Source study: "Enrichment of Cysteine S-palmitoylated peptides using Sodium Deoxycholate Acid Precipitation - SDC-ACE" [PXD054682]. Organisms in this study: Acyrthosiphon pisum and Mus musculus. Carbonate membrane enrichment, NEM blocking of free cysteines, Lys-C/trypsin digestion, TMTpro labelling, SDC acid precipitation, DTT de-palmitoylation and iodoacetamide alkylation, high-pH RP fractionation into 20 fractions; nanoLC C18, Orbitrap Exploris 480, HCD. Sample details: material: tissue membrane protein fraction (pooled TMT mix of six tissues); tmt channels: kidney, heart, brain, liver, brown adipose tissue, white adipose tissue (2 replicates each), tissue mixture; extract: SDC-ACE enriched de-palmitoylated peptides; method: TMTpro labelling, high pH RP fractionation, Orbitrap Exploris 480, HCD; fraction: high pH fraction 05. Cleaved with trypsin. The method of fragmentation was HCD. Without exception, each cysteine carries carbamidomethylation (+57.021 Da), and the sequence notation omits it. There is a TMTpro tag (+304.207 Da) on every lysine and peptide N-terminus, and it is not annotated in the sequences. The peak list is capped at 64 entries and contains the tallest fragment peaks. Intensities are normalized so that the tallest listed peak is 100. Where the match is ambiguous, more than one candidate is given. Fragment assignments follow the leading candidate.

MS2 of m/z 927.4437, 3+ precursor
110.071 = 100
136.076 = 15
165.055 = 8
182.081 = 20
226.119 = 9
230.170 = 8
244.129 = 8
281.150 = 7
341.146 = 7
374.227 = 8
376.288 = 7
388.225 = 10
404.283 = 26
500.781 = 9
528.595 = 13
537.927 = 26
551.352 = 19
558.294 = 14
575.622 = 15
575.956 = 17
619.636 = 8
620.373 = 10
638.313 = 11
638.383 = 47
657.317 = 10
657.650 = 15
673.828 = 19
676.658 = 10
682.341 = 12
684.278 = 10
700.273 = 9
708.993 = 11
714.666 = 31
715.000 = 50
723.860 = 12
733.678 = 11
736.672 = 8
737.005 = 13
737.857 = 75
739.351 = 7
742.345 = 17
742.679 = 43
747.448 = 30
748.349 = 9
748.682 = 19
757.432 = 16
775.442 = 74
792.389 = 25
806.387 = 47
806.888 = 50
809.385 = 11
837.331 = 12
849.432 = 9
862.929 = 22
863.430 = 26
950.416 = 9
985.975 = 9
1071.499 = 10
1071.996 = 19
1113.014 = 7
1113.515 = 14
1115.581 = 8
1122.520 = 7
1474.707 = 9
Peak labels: 182.081 -> y1 +Y; 281.150 -> y2 +V; 404.283 -> b1 +V; 551.352 -> b2 +F; 638.383 -> b3 +S; 775.442 -> b4 +H; 388.225 -> b4²⁺; 500.781 -> b6²⁺ +PQ; 1115.581 -> b7 +D; 558.294 -> b7²⁺; 638.313 -> b8²⁺ +C; 673.828 -> b9²⁺ +A; 1474.707 -> b10 +Q; 737.857 -> b10²⁺; 806.387 -> b11²⁺ +H; 862.929 -> b12²⁺ +L; 1071.499 -> b16²⁺; 620.373 -> b3-H2O; 757.432 -> b4-H2O; 1113.014 -> b17-H2O²⁺; 1113.515 -> b17-NH3²⁺; 376.288 -> a1; 747.448 -> a4; 226.119 -> int PQ; 244.129 -> int SGV; 341.146 -> int PQD; 700.273 -> int PQDCAQ; 110.071 -> imm H; 136.076 -> imm Y; 806.888 -> b11²⁺ 13C; 863.430 -> b12²⁺ 13C; 1071.996 -> b16²⁺ 13C
ID: VFSHPQDCAQHLMNGDTLSGVY
Confidence in the match: almost certain
Modified residues: only the fixed ones
Mass error: +2.7 ppm
Backbone bonds with an ion: 14 of 21
Cleavage: one end was not made by the enzyme